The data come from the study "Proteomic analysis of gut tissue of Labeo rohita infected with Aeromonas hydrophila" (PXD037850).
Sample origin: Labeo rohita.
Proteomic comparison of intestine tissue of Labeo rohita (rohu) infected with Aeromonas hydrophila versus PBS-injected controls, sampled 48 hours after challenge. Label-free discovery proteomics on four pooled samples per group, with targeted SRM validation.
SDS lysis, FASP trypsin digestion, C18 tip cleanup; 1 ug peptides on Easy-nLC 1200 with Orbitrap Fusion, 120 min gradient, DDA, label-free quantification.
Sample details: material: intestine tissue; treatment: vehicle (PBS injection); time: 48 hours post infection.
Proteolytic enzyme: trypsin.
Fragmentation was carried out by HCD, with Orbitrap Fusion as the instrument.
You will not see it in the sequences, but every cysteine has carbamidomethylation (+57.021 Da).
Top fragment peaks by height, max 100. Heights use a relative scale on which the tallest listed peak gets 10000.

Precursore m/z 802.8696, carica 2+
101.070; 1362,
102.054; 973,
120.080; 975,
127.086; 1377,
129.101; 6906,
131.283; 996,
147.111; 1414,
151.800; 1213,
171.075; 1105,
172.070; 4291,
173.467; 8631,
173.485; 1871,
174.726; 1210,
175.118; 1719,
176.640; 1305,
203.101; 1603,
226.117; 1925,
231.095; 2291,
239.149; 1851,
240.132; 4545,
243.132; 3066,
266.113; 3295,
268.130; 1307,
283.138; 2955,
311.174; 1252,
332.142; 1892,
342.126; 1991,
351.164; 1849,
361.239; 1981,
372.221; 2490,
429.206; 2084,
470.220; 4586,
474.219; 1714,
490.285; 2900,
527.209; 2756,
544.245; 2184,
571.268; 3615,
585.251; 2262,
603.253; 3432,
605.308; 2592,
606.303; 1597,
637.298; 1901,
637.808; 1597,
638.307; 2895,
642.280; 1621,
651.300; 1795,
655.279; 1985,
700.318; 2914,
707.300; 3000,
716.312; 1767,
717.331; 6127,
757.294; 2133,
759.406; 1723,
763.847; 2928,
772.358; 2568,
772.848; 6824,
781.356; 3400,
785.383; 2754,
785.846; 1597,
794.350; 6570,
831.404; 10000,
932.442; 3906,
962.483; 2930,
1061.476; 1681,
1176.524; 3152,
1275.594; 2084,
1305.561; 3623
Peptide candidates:
  (+43.01)-QKEDETPEDKTEL 0.75
  QK(+43.01)EDETPEDKTEL 0.10
Ion assignments (top candidate): y4 = 490.285; y5 = 605.308; y7 = 831.404; y8 = 932.442; y9 = 1061.476; y10 = 1176.524; y11 = 1305.561; y12++ = 717.331; b1 = 172.070; b3 = 429.206; y2-H2O = 243.132; b2-NH3 = 283.138; b4-NH3 = 527.209; b6-NH3 = 757.294; prec-NH3++ = 794.350; internal PED = 342.126; internal PEDK = 470.220; internal EDKT = 474.219; internal PEDKT = 571.268; immonium Q = 101.070; immonium E = 102.054